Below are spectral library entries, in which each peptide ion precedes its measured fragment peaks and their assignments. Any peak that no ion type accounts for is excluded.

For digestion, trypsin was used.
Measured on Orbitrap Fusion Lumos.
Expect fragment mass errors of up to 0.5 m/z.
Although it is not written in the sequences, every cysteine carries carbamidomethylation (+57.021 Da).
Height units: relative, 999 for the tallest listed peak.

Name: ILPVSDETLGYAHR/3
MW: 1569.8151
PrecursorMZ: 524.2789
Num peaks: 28
175.31 28 y1+
199.36 205 a2+
227.29 98 b2+
302.38 60 y5++
312.33 41 y2+
358.83 36 y6++
383.35 108 y3+
449.30 480 y12+++
474.09 26 y8++
528.34 94 y4-H2O+
546.40 115 y4+
565.81 35 y10-H2O++
575.05 303 y10++
585.34 24 y5-H2O+
603.44 507 y5+
604.31 44 y5+ 13C
624.52 136 y11++
664.06 129 y12-H2O++
673.13 999 y12++
716.43 153 y6+
729.64 42 y13++
799.46 47 y7-H2O+
817.50 137 y7+
946.56 112 y8+
1061.55 105 y9+
1130.59 37 y10-H2O+
1148.62 660 y10+
1247.64 97 y11+
Confidence: 99%